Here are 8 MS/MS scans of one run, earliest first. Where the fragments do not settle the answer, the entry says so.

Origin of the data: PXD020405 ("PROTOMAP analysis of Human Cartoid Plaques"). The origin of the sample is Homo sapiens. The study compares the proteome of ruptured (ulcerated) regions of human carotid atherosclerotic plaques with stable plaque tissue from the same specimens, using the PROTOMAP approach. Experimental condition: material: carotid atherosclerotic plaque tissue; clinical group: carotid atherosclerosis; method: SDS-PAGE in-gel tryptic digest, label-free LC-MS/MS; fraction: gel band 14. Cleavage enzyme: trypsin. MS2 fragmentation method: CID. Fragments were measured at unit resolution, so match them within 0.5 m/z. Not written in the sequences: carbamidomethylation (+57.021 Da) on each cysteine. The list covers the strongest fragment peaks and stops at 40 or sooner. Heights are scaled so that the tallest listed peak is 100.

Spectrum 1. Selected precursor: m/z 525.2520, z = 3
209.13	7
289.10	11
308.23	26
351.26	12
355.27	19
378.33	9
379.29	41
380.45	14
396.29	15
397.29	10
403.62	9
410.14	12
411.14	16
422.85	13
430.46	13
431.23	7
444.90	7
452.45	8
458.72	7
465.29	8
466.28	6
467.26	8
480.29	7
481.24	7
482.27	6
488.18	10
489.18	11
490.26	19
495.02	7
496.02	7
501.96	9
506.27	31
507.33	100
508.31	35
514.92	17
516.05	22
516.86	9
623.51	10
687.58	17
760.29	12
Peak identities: y7²⁺ (430.46), y12³⁺ (458.72), y8²⁺ (488.18), y4 (490.26), y13³⁺ (501.96), b9²⁺ (507.33), y11²⁺ (623.51), y12²⁺ (687.58)
Matches:
1) AEQAEADK[Acetyl]KAAEDR [20%]
2) AEQAEADKK[Acetyl]AAEDR [20%]
The doubt is over which residue is modified.

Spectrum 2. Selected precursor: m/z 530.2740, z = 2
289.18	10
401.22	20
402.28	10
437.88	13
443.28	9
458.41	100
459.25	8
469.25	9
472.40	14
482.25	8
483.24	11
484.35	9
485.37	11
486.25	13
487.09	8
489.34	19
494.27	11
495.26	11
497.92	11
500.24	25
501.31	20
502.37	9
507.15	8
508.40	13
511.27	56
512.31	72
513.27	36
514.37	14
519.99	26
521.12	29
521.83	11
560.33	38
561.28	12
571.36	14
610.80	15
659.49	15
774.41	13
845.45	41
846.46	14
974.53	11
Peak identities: y2 (289.18), b4 (401.22), y3 (402.28), b5-H2O (482.25), y4 (489.34), b5 (500.24), y5 (560.33), y5 13C (561.28), b6 (571.36), y6 (659.49), y7 (774.41), y8 (845.45), y8 13C (846.46)
Matches:
1) AE[Methyl]ADVASLNR [85%]
Elemental formula: C43H74N14O17 | Matched intensity: 30% | Cleavages seen: 7 of 9

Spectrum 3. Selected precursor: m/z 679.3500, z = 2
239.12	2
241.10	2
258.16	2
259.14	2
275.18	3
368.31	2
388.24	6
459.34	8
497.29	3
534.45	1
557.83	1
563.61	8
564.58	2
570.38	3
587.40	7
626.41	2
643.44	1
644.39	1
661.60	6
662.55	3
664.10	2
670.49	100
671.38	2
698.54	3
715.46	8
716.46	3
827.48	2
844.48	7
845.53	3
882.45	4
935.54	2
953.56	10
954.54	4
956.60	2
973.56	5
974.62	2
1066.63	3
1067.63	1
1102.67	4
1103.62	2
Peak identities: y2 (275.18), b3-NH3 (368.31), y3 (388.24), y4 (459.34), b4-NH3 (497.29), y5-NH3 (570.38), y5 (587.40), b5-NH3 (626.41), precursor-H2O²⁺ (670.49), y6-NH3 (698.54), y6 (715.46), y6 13C (716.46), y7 (844.48), y7 13C (845.53), b7-NH3 (882.45), b8-NH3 (953.56), b8-NH3 13C (954.54), y8 (973.56), y8 13C (974.62), b9-NH3 (1066.63), b9-NH3 13C (1067.63)
Matches:
1) QLE[Methyl]EEQQALQK [50%]

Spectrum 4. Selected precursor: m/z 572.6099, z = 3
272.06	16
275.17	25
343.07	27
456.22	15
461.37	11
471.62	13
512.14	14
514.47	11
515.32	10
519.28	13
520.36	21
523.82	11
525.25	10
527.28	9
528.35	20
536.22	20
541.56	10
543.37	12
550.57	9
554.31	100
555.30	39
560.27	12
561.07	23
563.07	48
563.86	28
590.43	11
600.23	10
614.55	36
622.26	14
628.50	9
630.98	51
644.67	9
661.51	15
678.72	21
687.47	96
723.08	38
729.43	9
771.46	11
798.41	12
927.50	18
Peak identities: b2 (272.06), y2 (275.17), b3 (343.07), b4 (456.22), y4 (461.37), b9-H2O²⁺ (519.28), b9²⁺ (528.35), y5 (590.43), b11²⁺ (628.50), y11²⁺ (630.98), y12²⁺ (687.47), y13²⁺ (723.08), b7 (798.41), b8 (927.50)
Matches:
1) [Formyl]-ENAIDRAEQAEADKK [45%]
2) [Formyl]-ENALDRAEQAEADKK [45%]
I/L variants: identical fragment masses.

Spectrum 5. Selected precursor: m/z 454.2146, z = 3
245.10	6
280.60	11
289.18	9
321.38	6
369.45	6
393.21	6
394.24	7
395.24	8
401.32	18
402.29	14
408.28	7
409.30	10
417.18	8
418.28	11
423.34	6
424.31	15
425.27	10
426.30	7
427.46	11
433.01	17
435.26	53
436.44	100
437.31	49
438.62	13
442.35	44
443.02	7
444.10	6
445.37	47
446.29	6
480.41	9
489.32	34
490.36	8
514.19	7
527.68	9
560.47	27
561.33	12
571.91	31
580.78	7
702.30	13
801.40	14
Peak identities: y4²⁺ (245.10), y2 (289.18), y6-H2O²⁺ (321.38), b8²⁺ (401.32), y3 (402.29), y8²⁺ (423.34), b9²⁺ (436.44), b10²⁺ (480.41), y4 (489.32), y4 13C (490.36), y5 (560.47), y5 13C (561.33), y11-H2O²⁺ (571.91), y11²⁺ (580.78), b7 (702.30), b8 (801.40)
Matches:
1) [Formyl]-ATDAEADVASLNR [60%]
2) AT[Formyl]DAEADVASLNR [15%]
The doubt is over which residue is modified.

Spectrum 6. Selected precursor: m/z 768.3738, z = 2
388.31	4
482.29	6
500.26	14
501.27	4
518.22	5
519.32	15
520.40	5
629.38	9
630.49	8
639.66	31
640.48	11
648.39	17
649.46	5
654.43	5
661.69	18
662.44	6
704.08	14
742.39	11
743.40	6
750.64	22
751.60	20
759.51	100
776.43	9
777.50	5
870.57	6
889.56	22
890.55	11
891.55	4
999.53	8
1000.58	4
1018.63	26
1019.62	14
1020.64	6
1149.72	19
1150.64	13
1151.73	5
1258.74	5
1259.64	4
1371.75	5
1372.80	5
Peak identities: y3 (388.31), b4-H2O (500.26), b4 (518.22), y4 (519.32), y4 13C (520.40), b5-H2O (629.38), y10²⁺ (639.66), y5 (648.39), y5 13C (649.46), y11²⁺ (704.08), b6-H2O (742.39), precursor-H2O²⁺ (759.51), y6 (776.43), y6 13C (777.50), b7-H2O (870.57), y7 (889.56), y7 13C (890.55), b8-H2O (999.53), y8 (1018.63), y8 13C (1019.62), y9 (1149.72), y9 13C (1150.64), b10-H2O (1258.74), b11-H2O (1371.75)
Matches:
1) EEKMELQEMQLK [50%]
2) EEKMEIQEMQLK [50%]
I/L variants: identical fragment masses.

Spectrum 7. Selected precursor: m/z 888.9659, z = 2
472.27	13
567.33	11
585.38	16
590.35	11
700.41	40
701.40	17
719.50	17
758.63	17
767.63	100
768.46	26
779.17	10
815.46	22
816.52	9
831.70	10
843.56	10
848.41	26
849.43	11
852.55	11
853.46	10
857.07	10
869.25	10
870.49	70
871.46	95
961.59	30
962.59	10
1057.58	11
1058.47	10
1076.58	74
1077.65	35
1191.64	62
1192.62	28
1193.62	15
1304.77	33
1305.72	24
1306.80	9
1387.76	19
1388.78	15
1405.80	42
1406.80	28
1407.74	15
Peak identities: b4 (472.27), b5-H2O (567.33), b5 (585.38), y6 (590.35), b6 (700.41), y7 (719.50), y14-H2O²⁺ (758.63), y14²⁺ (767.63), b7 (815.46), b7 13C (816.52), y8 (848.41), y8 13C (849.43), y9 (961.59), y9 13C (962.59), b9 (1057.58), y10 (1076.58), y10 13C (1077.65), y11 (1191.64), y11 13C (1192.62), y12 (1304.77), y12 13C (1305.72), y13-H2O (1387.76), y13-H2O 13C (1388.78), y13 (1405.80), y13 13C (1406.80)
Matches:
1) LEKTIDDLEETLASAK picked at isotope +1 [99%]
Elemental formula: C76H130N18O30 | Matched intensity: 68% | Cleavages seen: 9 of 15

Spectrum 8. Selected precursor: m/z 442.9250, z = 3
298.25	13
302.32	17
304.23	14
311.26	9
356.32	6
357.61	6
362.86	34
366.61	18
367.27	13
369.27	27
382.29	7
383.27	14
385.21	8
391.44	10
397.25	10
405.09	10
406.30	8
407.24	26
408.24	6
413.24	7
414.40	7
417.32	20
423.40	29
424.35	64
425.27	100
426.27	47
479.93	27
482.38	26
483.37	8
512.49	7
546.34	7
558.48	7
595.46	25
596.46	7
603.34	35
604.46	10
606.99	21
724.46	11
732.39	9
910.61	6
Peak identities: b5²⁺ (298.25), y5²⁺ (302.32), y2 (304.23), b6²⁺ (362.86), y6²⁺ (366.61), b3 (369.27), b7-H2O²⁺ (382.29), b7²⁺ (391.44), y3 (417.32), y7²⁺ (423.40), y8²⁺ (479.93), b4 (482.38), b4 13C (483.37), b9²⁺ (512.49), y4 (546.34), b5 (595.46), b5 13C (596.46), y5 (603.34), y5 13C (604.46), b6 (724.46), y6 (732.39), b8 (910.61)
Matches:
1) [Formyl]-KLVILEGELER [35%]
2) K[Formyl]LVILEGELER [35%]
The doubt is over which residue is modified.